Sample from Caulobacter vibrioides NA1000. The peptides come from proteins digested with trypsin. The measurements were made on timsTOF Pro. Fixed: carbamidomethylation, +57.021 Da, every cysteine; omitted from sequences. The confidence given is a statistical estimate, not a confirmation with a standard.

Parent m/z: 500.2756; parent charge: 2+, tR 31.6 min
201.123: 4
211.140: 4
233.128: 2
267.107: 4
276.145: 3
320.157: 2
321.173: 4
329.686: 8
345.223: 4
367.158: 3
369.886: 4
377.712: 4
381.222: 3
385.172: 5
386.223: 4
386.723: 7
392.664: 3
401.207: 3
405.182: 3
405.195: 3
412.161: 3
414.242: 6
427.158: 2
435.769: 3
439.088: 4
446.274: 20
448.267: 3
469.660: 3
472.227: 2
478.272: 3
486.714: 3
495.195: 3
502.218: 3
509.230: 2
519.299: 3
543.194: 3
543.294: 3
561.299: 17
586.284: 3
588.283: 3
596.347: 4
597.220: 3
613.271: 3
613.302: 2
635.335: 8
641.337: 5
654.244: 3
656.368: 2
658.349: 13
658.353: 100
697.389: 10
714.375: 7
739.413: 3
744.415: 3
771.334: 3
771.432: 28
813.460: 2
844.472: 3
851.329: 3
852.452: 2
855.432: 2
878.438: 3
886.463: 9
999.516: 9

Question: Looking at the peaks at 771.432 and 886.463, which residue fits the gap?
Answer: A difference of 115.031 is observed; it matches aspartate (D), residue mass 115.027.

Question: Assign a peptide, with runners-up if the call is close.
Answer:
- LDLPDTAVR [confident, 99%]

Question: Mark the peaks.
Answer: 345.223: y_3 +AVR; 446.274: y_4 +T; 561.299: y_5 +D; 658.353: y_6 +P; 329.686: y_6^2; 771.432: y_7 +L; 386.223: y_7^2; 886.463: y_8 +D; 543.294: y_5-H2O; 641.337: y_6-NH3; 321.173: y_6-NH3^2; 377.712: y_7-NH3^2; 201.123: a_2; 385.172: int. PDTA

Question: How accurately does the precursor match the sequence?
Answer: The mass error is -3.0 ppm, as the calculated m/z is 500.2771.